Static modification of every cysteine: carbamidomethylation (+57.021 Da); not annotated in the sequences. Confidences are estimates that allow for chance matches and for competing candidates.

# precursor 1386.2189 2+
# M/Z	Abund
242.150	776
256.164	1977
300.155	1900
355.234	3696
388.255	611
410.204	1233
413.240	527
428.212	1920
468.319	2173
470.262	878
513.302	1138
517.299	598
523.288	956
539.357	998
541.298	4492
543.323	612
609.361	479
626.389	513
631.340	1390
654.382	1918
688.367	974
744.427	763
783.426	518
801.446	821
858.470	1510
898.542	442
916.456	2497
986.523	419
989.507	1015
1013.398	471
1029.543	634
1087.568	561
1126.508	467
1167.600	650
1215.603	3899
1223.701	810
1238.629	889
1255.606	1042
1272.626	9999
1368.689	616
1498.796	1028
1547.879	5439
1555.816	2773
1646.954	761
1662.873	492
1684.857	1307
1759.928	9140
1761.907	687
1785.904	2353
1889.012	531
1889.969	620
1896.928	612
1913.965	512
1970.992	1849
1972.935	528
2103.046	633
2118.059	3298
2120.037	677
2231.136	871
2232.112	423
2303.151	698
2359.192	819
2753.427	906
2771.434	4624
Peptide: ADIIGAIFGQTEGLLGPEMNLNELQK, very strong
Mods: none; Monoisotopic mass: 2770.4211 Da; Precursor error: +0.8 ppm; Intensity explained: 60%; Cleavages seen: 19 of 25; Protein: DNA primase DnaG (dnaG, A0A060HGP2); Protein positions: 5-30; Stretches of unproven order: A1-I3, P17-E18, L24-K26
Marked peaks:
| m/z | ion |
|---|---|
| 1272.626 | y11 |
| 2771.434 | precursor |
| 541.298 | b6 |
| 1215.603 | y10 |
| 355.234 | internal IIGA |
| 2118.059 | y19 |
| 1555.816 | y14 |
| 1785.904 | y16 |
| 654.382 | b7 |
| 300.155 | b3 |
| 1970.992 | y18 |
| 858.470 | b9 |
| 631.340 | y5 |
| 1684.857 | y15 |
| 513.302 | a6 |
| 1255.606 | y11-NH3 |
| 1498.796 | y13 |
| 989.507 | y8 |
| 523.288 | b6-H2O |
| 470.262 | b5 |
| 2231.136 | y20 |
| 801.446 | b8 |
| 2359.192 | y22 |
| 242.150 | internal LQ |
| 744.427 | y6 |
| 1896.928 | b19-NH3 |
| 388.255 | y3 |
| 517.299 | y4 |
| 1087.568 | b11 |
| 413.240 | b4 |
| 626.389 | a7 |
| 1913.965 | b19 |
| 986.523 | b10 |

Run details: The material is from Nitrososphaera viennensis EN76. Conditions of this sample: strain: EN76; material: cells; treatment: copper limitation (TETA chelator); time: 13 days; extract: TRIzol protein extract. Enzyme used for proteolysis: trypsin. Spectra were acquired on Q Exactive Plus. Fragments with a clear isotope pattern were recalculated as singly charged ions.